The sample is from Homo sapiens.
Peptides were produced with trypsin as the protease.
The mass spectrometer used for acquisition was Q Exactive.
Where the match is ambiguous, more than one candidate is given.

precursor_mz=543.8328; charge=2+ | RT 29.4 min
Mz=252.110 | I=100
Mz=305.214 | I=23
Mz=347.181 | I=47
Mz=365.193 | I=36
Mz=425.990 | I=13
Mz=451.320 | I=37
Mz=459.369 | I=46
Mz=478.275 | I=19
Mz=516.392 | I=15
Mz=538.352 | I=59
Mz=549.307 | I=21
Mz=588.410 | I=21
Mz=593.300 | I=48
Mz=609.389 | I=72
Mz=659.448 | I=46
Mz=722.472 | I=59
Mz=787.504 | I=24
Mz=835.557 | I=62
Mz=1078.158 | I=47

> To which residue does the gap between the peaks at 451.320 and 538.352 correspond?
Taking the difference yields 87.032, in agreement with serine (S), residue mass 87.032.

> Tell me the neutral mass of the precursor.
It is 1085.651 Da, since (m/z − 1.00728) × 2 gives that value.

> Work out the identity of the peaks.
  451.320 y1
  538.352 y2
  609.389 y3
  722.472 y4
  835.557 y5
  252.110 b2
  365.193 b3
  478.275 b4
  347.181 b3-H2O
  305.214 cleaved tag

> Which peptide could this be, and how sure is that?
HNLLASK[TMTpro] [0.99]

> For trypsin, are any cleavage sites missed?
Zero.

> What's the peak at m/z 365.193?
Ion b3 is the peak at m/z 365.193: the first 3 residues (HNL), charge 1+.